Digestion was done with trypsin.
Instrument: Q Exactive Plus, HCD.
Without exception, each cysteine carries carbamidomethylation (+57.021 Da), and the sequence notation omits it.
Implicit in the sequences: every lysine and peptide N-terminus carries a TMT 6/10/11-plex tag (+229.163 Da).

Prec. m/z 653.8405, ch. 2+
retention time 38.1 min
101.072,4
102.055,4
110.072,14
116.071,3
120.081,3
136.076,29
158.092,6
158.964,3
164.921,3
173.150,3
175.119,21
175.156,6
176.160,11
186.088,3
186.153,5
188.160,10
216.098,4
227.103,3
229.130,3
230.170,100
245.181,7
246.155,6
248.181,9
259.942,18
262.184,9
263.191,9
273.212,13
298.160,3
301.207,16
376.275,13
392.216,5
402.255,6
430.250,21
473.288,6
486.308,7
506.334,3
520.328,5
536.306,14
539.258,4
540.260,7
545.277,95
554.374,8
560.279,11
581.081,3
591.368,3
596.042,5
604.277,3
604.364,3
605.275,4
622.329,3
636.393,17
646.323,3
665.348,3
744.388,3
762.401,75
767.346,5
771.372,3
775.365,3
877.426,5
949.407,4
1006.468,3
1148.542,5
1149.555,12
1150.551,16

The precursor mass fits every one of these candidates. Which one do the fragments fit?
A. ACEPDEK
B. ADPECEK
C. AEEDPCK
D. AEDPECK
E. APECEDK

Chosen: D (AEDPECK).

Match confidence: 0.90
Fragment matches:
| m/z | ion |
|---|---|
| 102.055 | immonium E |
| 230.170 | tag ion |
| 273.212 | a1 |
| 301.207 | b1 |
| 376.275 | y1 |
| 402.255 | a2 |
| 430.250 | b2 |
| 536.306 | y2 |
| 545.277 | b3 |
| 665.348 | y3 |
| 744.388 | y4-H2O |
| 762.401 | y4 |
| 771.372 | b5 |
| 877.426 | y5 |
| 1006.468 | y6 |